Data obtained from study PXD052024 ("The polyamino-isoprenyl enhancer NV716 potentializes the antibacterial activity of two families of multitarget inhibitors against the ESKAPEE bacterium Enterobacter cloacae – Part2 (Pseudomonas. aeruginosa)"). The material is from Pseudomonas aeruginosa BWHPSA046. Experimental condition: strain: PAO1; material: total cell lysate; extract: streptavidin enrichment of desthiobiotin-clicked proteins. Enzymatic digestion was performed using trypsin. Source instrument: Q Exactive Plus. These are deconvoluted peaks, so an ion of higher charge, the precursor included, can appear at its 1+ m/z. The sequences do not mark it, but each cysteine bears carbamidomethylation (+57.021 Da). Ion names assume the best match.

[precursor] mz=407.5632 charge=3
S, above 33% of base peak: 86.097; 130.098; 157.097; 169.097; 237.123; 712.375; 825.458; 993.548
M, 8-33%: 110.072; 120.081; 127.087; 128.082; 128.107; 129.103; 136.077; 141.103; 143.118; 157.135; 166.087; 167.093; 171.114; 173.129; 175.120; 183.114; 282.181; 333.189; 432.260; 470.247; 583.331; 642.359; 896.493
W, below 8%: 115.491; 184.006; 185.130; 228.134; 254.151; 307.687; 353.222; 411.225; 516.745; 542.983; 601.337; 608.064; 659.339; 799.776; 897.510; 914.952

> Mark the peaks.
y1 = 175.120; y3 = 333.189; y4 = 470.247; y5 = 583.331; y6 = 712.375; y7 = 825.458; y8 = 896.493; y9 = 993.548; b2 = 157.097; b3 = 228.134; a2 = 129.103; int. AP-CO = 141.103; int. AI-CO = 157.135; int. AP = 169.097; int. AI = 185.130; int. PAI = 282.181; int. PAIE = 411.225; imm L/I = 86.097; imm H = 110.072

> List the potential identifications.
{"VGAPAIELHTGR": "high"}

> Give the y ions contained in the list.
y1, y3, y4, y5, y6, y7, y8 and y9.